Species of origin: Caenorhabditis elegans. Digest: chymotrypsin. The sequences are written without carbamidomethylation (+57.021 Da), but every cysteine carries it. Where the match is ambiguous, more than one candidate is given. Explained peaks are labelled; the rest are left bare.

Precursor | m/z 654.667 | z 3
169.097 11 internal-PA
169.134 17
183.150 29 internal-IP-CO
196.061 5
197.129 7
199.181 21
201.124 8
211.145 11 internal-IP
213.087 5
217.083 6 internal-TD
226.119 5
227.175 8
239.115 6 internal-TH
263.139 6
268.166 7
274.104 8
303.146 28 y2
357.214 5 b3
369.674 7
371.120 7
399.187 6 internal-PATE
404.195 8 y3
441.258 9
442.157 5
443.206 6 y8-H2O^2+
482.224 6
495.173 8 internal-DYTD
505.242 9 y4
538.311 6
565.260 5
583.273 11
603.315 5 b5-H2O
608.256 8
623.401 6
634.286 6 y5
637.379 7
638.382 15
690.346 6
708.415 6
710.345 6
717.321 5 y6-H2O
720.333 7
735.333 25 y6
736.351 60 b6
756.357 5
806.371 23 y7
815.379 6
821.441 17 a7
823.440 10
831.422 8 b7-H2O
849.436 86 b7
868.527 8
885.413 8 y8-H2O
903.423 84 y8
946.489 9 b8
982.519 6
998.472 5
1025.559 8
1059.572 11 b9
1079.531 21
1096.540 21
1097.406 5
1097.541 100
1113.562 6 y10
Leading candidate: KIDYTDIPLPATETTHF
Reliability: almost certain
Calculated monoisotopic mass: 1960.9782 Da
Bonds covered: 11 of 16
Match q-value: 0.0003
Protein match: Secreted protein (CELE_T08B6.9, Q86MH6)
Residues: 446-462
Precursor neutral mass: 1960.979 Da
Residues the ladder does not order: K1-D3, Y4-D6, H16-F17